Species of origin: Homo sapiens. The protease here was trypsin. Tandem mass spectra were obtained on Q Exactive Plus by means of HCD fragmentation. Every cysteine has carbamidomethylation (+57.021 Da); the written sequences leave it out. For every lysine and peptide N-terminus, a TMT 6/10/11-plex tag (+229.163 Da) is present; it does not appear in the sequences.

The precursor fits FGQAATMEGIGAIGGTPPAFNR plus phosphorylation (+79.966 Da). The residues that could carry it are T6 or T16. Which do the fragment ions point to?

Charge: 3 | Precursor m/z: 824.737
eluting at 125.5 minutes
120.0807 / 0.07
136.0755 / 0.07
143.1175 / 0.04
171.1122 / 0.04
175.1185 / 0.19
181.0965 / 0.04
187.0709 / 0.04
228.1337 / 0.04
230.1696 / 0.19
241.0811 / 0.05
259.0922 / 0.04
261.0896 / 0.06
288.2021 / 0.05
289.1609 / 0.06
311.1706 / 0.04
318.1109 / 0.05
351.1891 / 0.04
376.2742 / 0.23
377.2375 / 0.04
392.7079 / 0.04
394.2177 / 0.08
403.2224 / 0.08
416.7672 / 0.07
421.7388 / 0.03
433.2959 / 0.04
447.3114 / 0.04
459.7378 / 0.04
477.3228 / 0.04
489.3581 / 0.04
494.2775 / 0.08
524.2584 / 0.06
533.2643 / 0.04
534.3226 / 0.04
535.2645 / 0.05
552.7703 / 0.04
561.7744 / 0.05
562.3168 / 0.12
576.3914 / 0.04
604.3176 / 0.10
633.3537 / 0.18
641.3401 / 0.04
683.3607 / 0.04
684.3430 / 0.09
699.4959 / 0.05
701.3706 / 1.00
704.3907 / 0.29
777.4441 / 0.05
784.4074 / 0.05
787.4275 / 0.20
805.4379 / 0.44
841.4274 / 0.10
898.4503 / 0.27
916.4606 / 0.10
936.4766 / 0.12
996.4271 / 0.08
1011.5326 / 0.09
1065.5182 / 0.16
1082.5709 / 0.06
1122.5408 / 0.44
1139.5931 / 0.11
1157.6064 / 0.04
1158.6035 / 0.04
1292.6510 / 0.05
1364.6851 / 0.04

The modified residue is T16: FGQAATMEGIGAIGGT[Phospho]PPAFNR. A fit to b6 at 805.4379, b8 at 1065.5182 and b9 at 1122.5408 is obtained with T16 and not with T6.

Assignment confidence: firm
Fragment ions:
ion	m/z
y1	175.1185
y2	289.1609
y5	604.3176
y6	701.3706
y6^2	351.1891
y9	996.4271
b1	377.2375
b3	562.3168
b4	633.3537
b5	704.3907
b6	805.4379
b7	936.4766
b8	1065.5182
b9	1122.5408
b11	1292.6510
y6-NH3	684.3430
y7-H3PO4	784.4074
y7-H3PO4^2	392.7079
y8-H3PO4	841.4274
y9-H3PO4	898.4503
y10-H3PO4	1011.5326
y11-H3PO4	1082.5709
y12-H3PO4	1139.5931
b6-H2O	787.4275
a3	534.3226
a6	777.4441
int. GI-CO	143.1175
int. GI	171.1122
int. EG	187.0709
int. GIG	228.1337
int. ME	261.0896
int. MEG	318.1109
imm. F	120.0807
cleaved tag	230.1696